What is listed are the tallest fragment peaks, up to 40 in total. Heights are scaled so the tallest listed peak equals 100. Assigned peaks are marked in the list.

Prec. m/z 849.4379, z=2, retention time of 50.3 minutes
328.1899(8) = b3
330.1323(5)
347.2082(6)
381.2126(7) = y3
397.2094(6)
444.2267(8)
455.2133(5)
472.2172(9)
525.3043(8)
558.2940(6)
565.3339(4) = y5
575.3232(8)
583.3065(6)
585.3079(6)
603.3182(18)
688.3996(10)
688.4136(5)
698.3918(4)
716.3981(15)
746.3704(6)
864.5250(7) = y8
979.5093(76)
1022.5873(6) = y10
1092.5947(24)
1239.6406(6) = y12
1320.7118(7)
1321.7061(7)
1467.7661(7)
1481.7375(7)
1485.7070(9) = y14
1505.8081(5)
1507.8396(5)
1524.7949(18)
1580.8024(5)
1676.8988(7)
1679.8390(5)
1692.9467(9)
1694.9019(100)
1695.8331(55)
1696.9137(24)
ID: VLDMGC[Carbamidomethyl]GTSVLAIYAK
P(correct): 90%
Next best: none close
Calculated monoisotopic mass: 1696.8528 Da
Mass error: +5.0 ppm
Share of listed intensity explained: 9%
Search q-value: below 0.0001
Source protein: Ribosomal protein L11 methyltransferase (prmA, A0A3M7TII9)
Species: Chryseobacterium nematophagum
Neutral mass: 1696.861 Da
Likely also present: GIGFDLLPDEIKYSK, charge 2, m/z 847.95; its peaks: 397.2094 is y3 | 525.3043 is y4 | 716.3981 is b7 | 979.5093 is y8 | 1092.5947 is y9 | 1320.7118 is y11 | 1467.7661 is y12 | 1524.7949 is y13

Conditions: The sample was obtained from Chryseobacterium nematophagum. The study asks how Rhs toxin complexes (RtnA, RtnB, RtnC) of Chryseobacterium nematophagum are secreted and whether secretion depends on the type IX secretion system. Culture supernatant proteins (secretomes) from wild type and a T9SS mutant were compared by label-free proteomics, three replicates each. Sample details: material: culture supernatant (secreted proteins); time: overnight culture; extract: TCA precipitation. Digest: trypsin. The instrument in this experiment was timsTOF HT.